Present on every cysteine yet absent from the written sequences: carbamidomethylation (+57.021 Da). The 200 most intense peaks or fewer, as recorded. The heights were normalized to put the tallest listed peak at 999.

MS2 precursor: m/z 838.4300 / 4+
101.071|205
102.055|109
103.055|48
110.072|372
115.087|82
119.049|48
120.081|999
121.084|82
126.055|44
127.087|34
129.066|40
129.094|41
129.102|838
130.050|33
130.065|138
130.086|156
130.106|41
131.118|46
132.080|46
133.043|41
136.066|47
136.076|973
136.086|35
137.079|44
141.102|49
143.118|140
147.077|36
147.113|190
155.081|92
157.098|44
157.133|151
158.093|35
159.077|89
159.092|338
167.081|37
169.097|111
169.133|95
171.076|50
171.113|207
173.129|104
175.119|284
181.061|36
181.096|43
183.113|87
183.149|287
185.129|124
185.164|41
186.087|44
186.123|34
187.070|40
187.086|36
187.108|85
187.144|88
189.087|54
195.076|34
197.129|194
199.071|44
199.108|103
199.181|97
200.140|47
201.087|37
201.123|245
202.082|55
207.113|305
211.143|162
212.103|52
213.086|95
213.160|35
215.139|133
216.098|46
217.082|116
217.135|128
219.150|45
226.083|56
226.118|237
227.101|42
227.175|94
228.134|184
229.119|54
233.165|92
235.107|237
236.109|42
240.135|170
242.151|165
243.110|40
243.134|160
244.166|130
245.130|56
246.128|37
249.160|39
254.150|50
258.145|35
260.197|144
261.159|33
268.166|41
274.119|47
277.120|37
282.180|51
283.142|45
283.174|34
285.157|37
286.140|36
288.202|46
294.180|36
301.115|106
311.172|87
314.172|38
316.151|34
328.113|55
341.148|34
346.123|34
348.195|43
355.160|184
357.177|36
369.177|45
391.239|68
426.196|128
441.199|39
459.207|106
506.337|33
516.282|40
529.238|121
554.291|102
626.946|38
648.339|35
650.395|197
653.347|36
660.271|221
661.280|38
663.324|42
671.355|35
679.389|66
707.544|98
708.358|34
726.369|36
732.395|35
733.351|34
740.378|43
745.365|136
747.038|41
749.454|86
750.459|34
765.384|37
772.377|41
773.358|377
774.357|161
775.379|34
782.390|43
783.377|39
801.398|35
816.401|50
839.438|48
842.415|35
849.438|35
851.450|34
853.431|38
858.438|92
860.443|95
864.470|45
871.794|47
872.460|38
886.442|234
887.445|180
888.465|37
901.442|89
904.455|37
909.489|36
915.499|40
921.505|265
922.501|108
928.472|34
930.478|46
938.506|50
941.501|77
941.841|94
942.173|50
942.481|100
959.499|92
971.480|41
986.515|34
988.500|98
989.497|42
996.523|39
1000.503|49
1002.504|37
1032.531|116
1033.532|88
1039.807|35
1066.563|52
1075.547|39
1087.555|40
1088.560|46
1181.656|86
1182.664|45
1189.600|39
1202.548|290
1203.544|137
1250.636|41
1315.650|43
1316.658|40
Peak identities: y1 at 147.113; y2 at 260.197; y4 at 506.337; y6 at 650.395; y7 at 749.454; y8 at 864.470; y9 at 921.505; y16++ at 851.450; b4 at 529.238; b5 at 660.271; b6 at 773.358; b7 at 886.442; b8 at 1000.503; b10 at 1202.548; b11 at 1315.650; y1-H2O at 129.102; y1-NH3 at 130.086; y10-NH3 at 1032.531; y10-H2O++ at 516.282; b15-H2O++ at 928.472; a6 at 745.365; internal-VQG at 285.157; internal-QGD at 301.115; internal-SDI at 316.151; internal-PQE at 355.160; internal-PQEA at 426.196; immonium Q at 101.071; immonium E at 102.055; immonium F at 120.081; immonium W at 159.092; immonium F iso1 at 121.084; b5 iso1 at 661.280; y7 iso1 at 750.459; b6 iso1 at 774.357; b7 iso1 at 887.445; y9 iso1 at 922.501; y10-NH3 iso1 at 1033.532; b10 iso1 at 1203.544; b11 iso1 at 1316.658
Peptide candidates:
#1 NREEMLLNSDIFWKPQEAVQGDVGSFVLK at M+1: 90%
Theoretical neutral mass: 3348.6813 Da | From protein: 2-hydroxyacyl-CoA lyase 2 (ILVBL, A1L0T0) | Observed mass: 3349.691 Da (M+1 peak)

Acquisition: The analysed material came from Homo sapiens. Experimental condition: material: primary fibroblasts; treatment: untreated control; extract: cytoplasmic fraction; method: LC-MS/MS data-dependent, Q Exactive, label-free. Proteins were proteolysed with trypsin. The spectra were recorded with HCD fragmentation.